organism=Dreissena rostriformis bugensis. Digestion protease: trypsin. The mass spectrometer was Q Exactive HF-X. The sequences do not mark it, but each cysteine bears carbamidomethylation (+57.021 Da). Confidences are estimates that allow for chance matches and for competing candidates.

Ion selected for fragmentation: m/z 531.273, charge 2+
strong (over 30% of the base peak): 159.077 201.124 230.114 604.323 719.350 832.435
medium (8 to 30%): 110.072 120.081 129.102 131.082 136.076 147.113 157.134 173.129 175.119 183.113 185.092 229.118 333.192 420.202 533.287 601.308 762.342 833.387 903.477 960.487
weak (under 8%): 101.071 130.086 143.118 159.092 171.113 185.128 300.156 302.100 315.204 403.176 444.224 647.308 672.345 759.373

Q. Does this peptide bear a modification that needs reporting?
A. No, there is none to report.

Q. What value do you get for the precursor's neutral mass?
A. The neutral mass is 1060.531 Da, from (m/z − 1.00728) × 2.

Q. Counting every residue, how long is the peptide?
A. 10 residues long.

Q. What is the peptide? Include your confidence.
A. TGAIDALNMR (prob. 99%)

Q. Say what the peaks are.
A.
719.350	y6
201.124	internal-ID-28
159.077	b2
230.114	b3
604.323	y5
832.435	y7
229.118	internal-ID
175.119	y1
157.134	internal-AI-28
533.287	y4
131.082	a2
420.202	y3
903.477	y8
960.487	y9
300.156	internal-AID
185.128	internal-AI
403.176	y3-17

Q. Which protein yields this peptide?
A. EF-hand domain-containing protein 1 (DPMN_021680, A0A9D4NPK1, Dreissena polymorpha), residues 590 to 599; the same sequence is also encoded elsewhere (other genes: 2).